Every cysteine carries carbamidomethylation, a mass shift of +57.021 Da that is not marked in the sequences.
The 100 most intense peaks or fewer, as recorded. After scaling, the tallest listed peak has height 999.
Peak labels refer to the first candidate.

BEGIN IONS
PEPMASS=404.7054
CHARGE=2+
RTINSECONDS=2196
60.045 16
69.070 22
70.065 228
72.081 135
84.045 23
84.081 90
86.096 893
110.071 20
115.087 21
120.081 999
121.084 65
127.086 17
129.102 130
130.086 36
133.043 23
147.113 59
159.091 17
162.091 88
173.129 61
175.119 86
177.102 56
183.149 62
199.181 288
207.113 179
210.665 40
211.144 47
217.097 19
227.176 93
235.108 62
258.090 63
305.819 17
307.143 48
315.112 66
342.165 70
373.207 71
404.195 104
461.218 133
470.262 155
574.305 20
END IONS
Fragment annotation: 60.045 is immonium S; 70.065 is immonium P; 84.081 is immonium K-NH3; 86.096 is immonium L/I; 120.081 is immonium F; 121.084 is immonium F isotope; 129.102 is y1-H2O; 130.086 is y1-NH3; 133.043 is immonium C(cam); 147.113 is y1; 207.113 is a2; 217.097 is b2-H2O; 235.108 is b2; 258.090 is PC internal; 307.143 is y2; 315.112 is GPC internal; 461.218 is y4; 574.305 is y5
Shortlist: {"FSLGPCK": "98%"}
Elemental formula: C36H57N9O10S
Monoisotopic mass: 807.3949 Da
Mass error: +1.7 ppm
From protein: Putative U1 snRNP-associated protein Usp106 (BN1205_071760, B9PLM3)
Taxon: Toxoplasma gondii

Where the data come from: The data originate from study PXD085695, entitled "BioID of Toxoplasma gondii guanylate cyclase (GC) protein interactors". The sample is from Toxoplasma gondii RH. Conditions of this sample: strain: RH; material: tachyzoites (purified from human foreskin fibroblasts); treatment: biotin 160 µM; time: 18 h; medium: D10 medium on human foreskin fibroblasts; extract: streptavidin pull-down of biotinylated proteins, on-bead trypsin digest. Proteins were cut into peptides with trypsin. Recorded on Q Exactive.